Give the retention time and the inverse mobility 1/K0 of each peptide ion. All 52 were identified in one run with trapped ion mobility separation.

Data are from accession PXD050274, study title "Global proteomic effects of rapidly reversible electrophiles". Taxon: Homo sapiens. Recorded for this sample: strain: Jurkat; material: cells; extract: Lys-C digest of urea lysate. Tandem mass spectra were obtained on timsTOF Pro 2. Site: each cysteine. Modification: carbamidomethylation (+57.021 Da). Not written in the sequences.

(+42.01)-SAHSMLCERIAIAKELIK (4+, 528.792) RT 36.4 min; 1/K0 = 0.800
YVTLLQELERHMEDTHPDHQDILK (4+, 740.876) RT 39.7 min; 1/K0 = 0.971
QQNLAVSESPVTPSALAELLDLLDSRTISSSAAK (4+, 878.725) RT 54.7 min; 1/K0 = 1.116
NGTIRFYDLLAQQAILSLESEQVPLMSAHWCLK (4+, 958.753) RT 54.8 min; 1/K0 = 1.145
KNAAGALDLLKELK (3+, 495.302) RT 34.2 min; 1/K0 = 0.839
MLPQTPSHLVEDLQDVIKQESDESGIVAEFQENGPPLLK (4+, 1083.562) RT 52.3 min; 1/K0 = 1.245
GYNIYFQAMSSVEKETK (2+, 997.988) RT 37.5 min; 1/K0 = 1.210
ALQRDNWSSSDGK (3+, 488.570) RT 17.7 min; 1/K0 = 0.771
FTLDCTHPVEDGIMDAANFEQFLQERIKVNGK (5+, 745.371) RT 47.2 min; 1/K0 = 0.981
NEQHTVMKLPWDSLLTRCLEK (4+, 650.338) RT 38.3 min; 1/K0 = 0.901
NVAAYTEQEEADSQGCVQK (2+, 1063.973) RT 22.9 min; 1/K0 = 1.139
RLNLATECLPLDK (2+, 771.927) RT 30.9 min; 1/K0 = 1.040
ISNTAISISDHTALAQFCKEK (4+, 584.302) RT 30.8 min; 1/K0 = 0.885
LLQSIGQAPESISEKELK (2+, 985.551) RT 30.4 min; 1/K0 = 1.230
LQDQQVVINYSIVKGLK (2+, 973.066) RT 35.1 min; 1/K0 = 1.205
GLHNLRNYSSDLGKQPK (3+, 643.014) RT 20.5 min; 1/K0 = 0.930
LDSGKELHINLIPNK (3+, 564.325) RT 29.8 min; 1/K0 = 0.931
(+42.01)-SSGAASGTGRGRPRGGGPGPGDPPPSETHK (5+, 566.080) RT 14.6 min; 1/K0 = 0.886
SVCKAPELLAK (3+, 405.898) RT 22.9 min; 1/K0 = 0.755
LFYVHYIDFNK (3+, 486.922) RT 36.5 min; 1/K0 = 0.809
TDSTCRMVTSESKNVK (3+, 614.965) RT 17.2 min; 1/K0 = 0.887
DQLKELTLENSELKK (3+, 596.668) RT 27.2 min; 1/K0 = 0.884
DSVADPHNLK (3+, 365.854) RT 17.7 min; 1/K0 = 0.705
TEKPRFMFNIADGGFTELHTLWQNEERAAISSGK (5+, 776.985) RT 44.1 min; 1/K0 = 1.040
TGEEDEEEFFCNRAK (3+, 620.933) RT 26.5 min; 1/K0 = 0.876
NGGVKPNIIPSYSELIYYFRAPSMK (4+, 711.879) RT 44.8 min; 1/K0 = 1.003
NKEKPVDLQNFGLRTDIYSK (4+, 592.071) RT 30.3 min; 1/K0 = 0.907
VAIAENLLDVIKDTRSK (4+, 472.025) RT 39.5 min; 1/K0 = 0.756
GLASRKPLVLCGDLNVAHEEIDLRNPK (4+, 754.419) RT 30.9 min; 1/K0 = 1.017
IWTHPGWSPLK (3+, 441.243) RT 31.3 min; 1/K0 = 0.841
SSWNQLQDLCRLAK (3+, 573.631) RT 34.8 min; 1/K0 = 0.833
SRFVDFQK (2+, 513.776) RT 22.7 min; 1/K0 = 0.856
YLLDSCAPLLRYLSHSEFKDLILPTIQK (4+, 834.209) RT 49.1 min; 1/K0 = 1.012
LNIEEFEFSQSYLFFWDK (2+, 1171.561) RT 54.7 min; 1/K0 = 1.253
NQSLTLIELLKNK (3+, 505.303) RT 38.4 min; 1/K0 = 0.824
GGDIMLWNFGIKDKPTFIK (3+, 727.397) RT 40.6 min; 1/K0 = 0.966
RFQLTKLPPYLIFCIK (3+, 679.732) RT 43.2 min; 1/K0 = 0.878
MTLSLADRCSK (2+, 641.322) RT 23.9 min; 1/K0 = 0.980
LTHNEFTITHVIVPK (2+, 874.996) RT 29.8 min; 1/K0 = 1.146
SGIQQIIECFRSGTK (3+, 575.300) RT 38.5 min; 1/K0 = 0.822
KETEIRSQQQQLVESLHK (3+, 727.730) RT 22.9 min; 1/K0 = 0.924
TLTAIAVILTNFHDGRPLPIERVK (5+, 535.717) RT 44.8 min; 1/K0 = 0.842
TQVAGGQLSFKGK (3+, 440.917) RT 21.9 min; 1/K0 = 0.800
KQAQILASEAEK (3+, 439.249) RT 18.4 min; 1/K0 = 0.771
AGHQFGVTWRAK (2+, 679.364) RT 22.4 min; 1/K0 = 0.988
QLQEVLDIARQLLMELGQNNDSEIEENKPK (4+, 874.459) RT 55.9 min; 1/K0 = 1.061
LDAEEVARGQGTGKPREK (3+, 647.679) RT 17.2 min; 1/K0 = 0.901
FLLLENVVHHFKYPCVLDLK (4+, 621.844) RT 43.9 min; 1/K0 = 0.913
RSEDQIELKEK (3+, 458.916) RT 16.7 min; 1/K0 = 0.779
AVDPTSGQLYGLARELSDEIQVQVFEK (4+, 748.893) RT 53.1 min; 1/K0 = 0.953
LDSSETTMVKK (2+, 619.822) RT 17.3 min; 1/K0 = 0.925
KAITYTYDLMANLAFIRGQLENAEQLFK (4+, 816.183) RT 56.0 min; 1/K0 = 1.033